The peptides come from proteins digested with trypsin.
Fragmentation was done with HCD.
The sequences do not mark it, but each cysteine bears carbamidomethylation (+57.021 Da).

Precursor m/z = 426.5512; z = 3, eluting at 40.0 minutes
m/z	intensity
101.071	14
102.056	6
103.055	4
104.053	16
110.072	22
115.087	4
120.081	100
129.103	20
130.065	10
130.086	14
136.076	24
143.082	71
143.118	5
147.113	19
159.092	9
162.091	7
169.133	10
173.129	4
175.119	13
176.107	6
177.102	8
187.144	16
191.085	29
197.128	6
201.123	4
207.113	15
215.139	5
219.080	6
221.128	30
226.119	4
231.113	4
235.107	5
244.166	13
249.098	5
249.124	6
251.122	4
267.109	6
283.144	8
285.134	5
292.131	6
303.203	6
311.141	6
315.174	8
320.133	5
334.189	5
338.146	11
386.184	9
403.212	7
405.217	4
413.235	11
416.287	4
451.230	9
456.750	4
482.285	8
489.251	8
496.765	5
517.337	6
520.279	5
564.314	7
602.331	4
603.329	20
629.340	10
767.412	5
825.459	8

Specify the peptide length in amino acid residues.
11 residues long.

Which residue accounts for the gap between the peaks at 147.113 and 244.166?
The gap amounts to 97.053; the matching residue is proline (P) at residue mass 97.053.

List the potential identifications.
SMFSPVHFTPK - 99%

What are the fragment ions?
immonium F at 120.081 | a2 at 191.085 | immonium H at 110.072 | y1-H2O at 129.103 | y1 at 147.113 | immonium M at 104.053 | y1-NH3 at 130.086 | y2 at 244.166 | y7++ at 413.235 | y5 at 629.340 | internal HFT at 386.184 | y7 at 825.459 | y5++ at 315.174 | b2 at 219.080 | internal PVH at 334.189 | y8++ at 456.750